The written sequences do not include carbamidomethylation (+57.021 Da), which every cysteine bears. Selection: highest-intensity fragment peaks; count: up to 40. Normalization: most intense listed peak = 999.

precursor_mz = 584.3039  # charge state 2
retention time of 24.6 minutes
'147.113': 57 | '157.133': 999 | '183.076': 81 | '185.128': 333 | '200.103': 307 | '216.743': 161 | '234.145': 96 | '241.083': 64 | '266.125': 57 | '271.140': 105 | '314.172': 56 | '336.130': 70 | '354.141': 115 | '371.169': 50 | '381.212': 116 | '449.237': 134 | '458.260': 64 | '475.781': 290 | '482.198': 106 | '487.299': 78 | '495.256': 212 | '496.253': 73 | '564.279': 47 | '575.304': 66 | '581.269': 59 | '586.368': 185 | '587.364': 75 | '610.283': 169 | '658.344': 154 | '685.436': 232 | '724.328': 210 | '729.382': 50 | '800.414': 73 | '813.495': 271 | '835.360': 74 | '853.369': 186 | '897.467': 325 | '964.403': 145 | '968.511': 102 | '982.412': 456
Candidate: AQAPAAPADEVK (confidence 99%)
Formula: C50H82N14O18
Theoretical neutral mass: 1166.5932 Da
Precursor error: +0.1 ppm
Bond coverage: 6 of 11
Precursor neutral mass: 1166.593 Da
Residues whose order the peaks leave open: A1-Q2, P7-V11
Annotation:
'147.113': 57 <y_1> | '157.133': 999 <unknown> | '183.076': 81 <b_2-NH3> | '185.128': 333 <unknown> | '200.103': 307 <b_2> | '216.743': 161 <unknown> | '234.145': 96 <unknown> | '241.083': 64 <unknown> | '266.125': 57 <unknown> | '271.140': 105 <b_3> | '314.172': 56 <unknown> | '336.130': 70 <unknown> | '354.141': 115 <unknown> | '371.169': 50 <unknown> | '381.212': 116 <unknown> | '449.237': 134 <y_9²⁺> | '458.260': 64 <unknown> | '475.781': 290 <unknown> | '482.198': 106 <unknown> | '487.299': 78 <unknown> | '495.256': 212 <unknown> | '496.253': 73 <unknown> | '564.279': 47 <unknown> | '575.304': 66 <p-H2O²⁺> | '581.269': 59 <unknown> | '586.368': 185 <unknown> | '587.364': 75 <unknown> | '610.283': 169 <unknown> | '658.344': 154 <y_6> | '685.436': 232 <unknown> | '724.328': 210 <unknown> | '729.382': 50 <y_7> | '800.414': 73 <y_8> | '813.495': 271 <unknown> | '835.360': 74 <unknown> | '853.369': 186 <unknown> | '897.467': 325 <y_9> | '964.403': 145 <unknown> | '968.511': 102 <y_10> | '982.412': 456 <unknown>

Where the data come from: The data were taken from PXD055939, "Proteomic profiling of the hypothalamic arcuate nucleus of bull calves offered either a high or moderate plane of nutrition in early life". The sample derives from Bos taurus. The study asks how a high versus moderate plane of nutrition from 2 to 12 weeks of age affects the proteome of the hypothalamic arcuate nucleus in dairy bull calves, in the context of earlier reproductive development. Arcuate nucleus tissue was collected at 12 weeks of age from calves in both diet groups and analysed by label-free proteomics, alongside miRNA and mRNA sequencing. Recorded for this sample: material: hypothalamic arcuate nucleus. The enzyme used for digestion was trypsin. Spectra were recorded on Q Exactive HF using HCD fragmentation.